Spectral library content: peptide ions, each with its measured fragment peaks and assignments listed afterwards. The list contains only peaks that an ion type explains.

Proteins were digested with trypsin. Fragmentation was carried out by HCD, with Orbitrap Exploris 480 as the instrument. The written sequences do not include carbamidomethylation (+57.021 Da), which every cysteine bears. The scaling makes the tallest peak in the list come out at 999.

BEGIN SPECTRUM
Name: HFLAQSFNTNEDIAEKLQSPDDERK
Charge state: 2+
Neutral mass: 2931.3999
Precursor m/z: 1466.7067
Peak | Peak m/z | Relative | Ion
:--- | :--- | :--- | :---
1 | 110.071 | 41 | immonium H
2 | 257.138 | 32 | a(2)+
3 | 285.133 | 83 | b(2)+
4 | 303.213 | 86 | y(2)+
5 | 380.208 | 51 | b(3)-H2O+
6 | 398.217 | 50 | b(3)+
7 | 432.255 | 456 | y(3)+
8 | 469.254 | 80 | b(4)+
9 | 547.281 | 204 | y(4)+
10 | 597.313 | 103 | b(5)+
11 | 684.345 | 48 | b(6)+
12 | 759.361 | 192 | y(6)+
13 | 813.404 | 28 | b(7)-H2O+
14 | 831.419 | 45 | b(7)+
15 | 846.391 | 198 | y(7)+
16 | 945.460 | 56 | b(8)+
17 | 957.431 | 25 | y(8)-NH3+
18 | 974.451 | 114 | y(8)+
19 | 1046.504 | 32 | b(9)+
20 | 1087.538 | 138 | y(9)+
21 | 1215.632 | 118 | y(10)+
22 | 1268.101 | 49 | y(22)++
23 | 1289.581 | 57 | b(11)+
24 | 1324.647 | 116 | y(23)++
25 | 1344.663 | 48 | y(11)+
26 | 1393.660 | 45 | b(24)++
27 | 1394.155 | 110 | b(24)++ iso1
28 | 1398.184 | 64 | y(24)++
29 | 1404.623 | 169 | b(12)+
30 | 1415.707 | 78 | y(12)+
31 | 1457.710 | 403 | p-H2O++
32 | 1458.204 | 999 | p-NH3++
33 | 1517.693 | 54 | b(13)+
34 | 1528.791 | 161 | y(13)+
35 | 1588.729 | 31 | b(14)+
36 | 1643.833 | 48 | y(14)+
37 | 1717.783 | 63 | b(15)+
38 | 1845.865 | 43 | b(16)+
39 | 1958.928 | 22 | b(17)+
END SPECTRUM
Certainty: very strong, 99%

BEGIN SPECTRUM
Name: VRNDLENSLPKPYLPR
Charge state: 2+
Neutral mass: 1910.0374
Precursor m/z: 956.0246
Peak | Peak m/z | Relative | Ion
:--- | :--- | :--- | :---
1 | 102.055 | 163 | immonium E
2 | 136.075 | 178 | immonium Y
3 | 175.119 | 145 | y(1)+
4 | 239.148 | 103 | b(2)-NH3+
5 | 255.145 | 52 | y(2)-NH3+
6 | 256.177 | 50 | b(2)+
7 | 272.172 | 195 | y(2)+
8 | 485.246 | 273 | b(4)+
9 | 645.370 | 71 | y(5)+
10 | 727.376 | 114 | b(6)+
11 | 870.524 | 106 | y(7)+
12 | 928.456 | 72 | b(8)+
13 | 947.517 | 999 | p-NH3++
14 | 1041.517 | 90 | b(9)+
15 | 1184.691 | 96 | y(10)+
16 | 1266.677 | 55 | b(11)+
17 | 1426.801 | 235 | y(12)+
18 | 1639.881 | 70 | b(14)+
END SPECTRUM
Certainty: very strong, 99%

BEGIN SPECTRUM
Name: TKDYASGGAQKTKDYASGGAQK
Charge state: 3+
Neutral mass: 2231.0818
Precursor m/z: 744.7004
Peak | Peak m/z | Relative | Ion
:--- | :--- | :--- | :---
1 | 101.071 | 53 | immonium Q
2 | 129.103 | 920 | y(1)-H2O+
3 | 130.086 | 51 | y(1)-NH3+
4 | 147.113 | 82 | y(1)+
5 | 212.140 | 118 | b(2)-H2O+
6 | 230.150 | 331 | b(2)+
7 | 244.129 | 46 | int(KD)
8 | 345.177 | 221 | b(3)+
9 | 508.241 | 78 | b(4)+
10 | 547.282 | 65 | y(6)+
11 | 563.277 | 45 | y(11)++
12 | 579.278 | 70 | b(5)+
13 | 618.321 | 76 | y(7)+
14 | 627.331 | 58 | y(12)++
15 | 668.845 | 88 | b(13)++
16 | 711.021 | 141 | y(21)+++
17 | 723.321 | 46 | b(7)+
18 | 726.356 | 77 | b(14)++
19 | 739.034 | 212 | p-NH3+++
20 | 781.386 | 104 | y(8)+
21 | 783.902 | 126 | y(16)++
22 | 827.417 | 381 | y(17)++
23 | 862.931 | 402 | y(18)++
24 | 896.422 | 127 | y(9)+
25 | 944.469 | 370 | y(19)++
26 | 979.474 | 126 | b(20)++
27 | 993.460 | 93 | y(20)-NH3++
28 | 1001.980 | 999 | y(20)++
29 | 1043.491 | 74 | b(21)++
30 | 1107.543 | 73 | b(11)+
31 | 1125.551 | 59 | y(11)+
END SPECTRUM
Certainty: very strong, 99%